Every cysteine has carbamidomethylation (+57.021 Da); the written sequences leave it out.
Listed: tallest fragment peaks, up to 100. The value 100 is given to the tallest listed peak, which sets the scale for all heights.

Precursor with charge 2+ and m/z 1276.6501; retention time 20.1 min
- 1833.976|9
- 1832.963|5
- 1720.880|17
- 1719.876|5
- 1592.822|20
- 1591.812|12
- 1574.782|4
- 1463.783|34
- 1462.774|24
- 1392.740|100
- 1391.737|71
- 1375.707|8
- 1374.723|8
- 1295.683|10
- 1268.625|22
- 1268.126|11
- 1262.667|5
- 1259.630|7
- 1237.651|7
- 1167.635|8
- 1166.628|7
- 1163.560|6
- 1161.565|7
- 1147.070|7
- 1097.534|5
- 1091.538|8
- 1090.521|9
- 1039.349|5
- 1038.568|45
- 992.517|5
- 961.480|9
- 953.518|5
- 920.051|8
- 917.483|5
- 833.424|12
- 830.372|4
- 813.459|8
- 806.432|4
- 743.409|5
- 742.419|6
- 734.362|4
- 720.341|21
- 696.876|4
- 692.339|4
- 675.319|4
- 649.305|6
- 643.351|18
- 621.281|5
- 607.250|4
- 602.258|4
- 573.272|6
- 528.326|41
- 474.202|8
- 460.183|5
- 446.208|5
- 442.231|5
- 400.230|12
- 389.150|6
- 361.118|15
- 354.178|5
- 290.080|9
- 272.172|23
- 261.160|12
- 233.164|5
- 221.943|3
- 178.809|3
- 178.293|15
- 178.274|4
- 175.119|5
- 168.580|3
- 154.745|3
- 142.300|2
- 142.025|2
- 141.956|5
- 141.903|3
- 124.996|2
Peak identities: [(175.119, "y1 +R"), (272.172, "y2 +P"), (400.230, "y3 +Q"), (528.326, "y4 +K"), (643.351, "y5 +D"), (742.419, "y6 +V"), (813.459, "y7 +A"), (1038.568, "y9 +PQ"), (1166.628, "y10 +Q"), (1391.737, "y13 +PGA"), (1462.774, "y14 +A"), (1591.812, "y15 +E"), (1719.876, "y16 +Q"), (1832.963, "y17 +L"), (261.160, "b2 +LF"), (649.305, "b5 +VCE"), (720.341, "b6 +A"), (833.424, "b7 +L"), (961.480, "b8 +Q"), (1090.521, "b9 +E"), (1161.565, "b10 +A"), (1374.723, "y13-NH3"), (1574.782, "y15-NH3"), (233.164, "a2"), (692.339, "a6"), (1268.126, "parent-NH3++"), (290.080, "int(CE)"), (354.178, "int(QPQ)"), (361.118, "int(CEA)"), (389.150, "int(VCE)"), (442.231, "int(EALQ)"), (460.183, "int(VCEA)"), (474.202, "int(CEAL)"), (1167.635, "y10 13C"), (1268.625, "parent-NH3++ 13C"), (1392.740, "y13 13C"), (1463.783, "y14 13C"), (1592.822, "y15 13C"), (1833.976, "y17 13C")]
Peptide call: LFVCEALQEAPGAQPQAVDKQPR
Match confidence: very strong, 99%
Monoisotopic mass: 2551.2853 Da
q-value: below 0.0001
Species: Mus musculus
Observed mass: 2551.286 Da
Order not fixed by the main ion series: L1-F2, V3-E5, P11-A13, P15-Q16

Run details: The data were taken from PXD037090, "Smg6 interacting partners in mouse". The material is from Mus musculus. Experimental condition: material: chromatoid body from testis; genotype: control (Smg6 floxed, Ngn3-Cre negative); extract: DDX4 immunoprecipitation (chromatoid body isolation). Protein digestion was performed with trypsin. Instrument = LTQ Orbitrap Elite; fragmentation = HCD.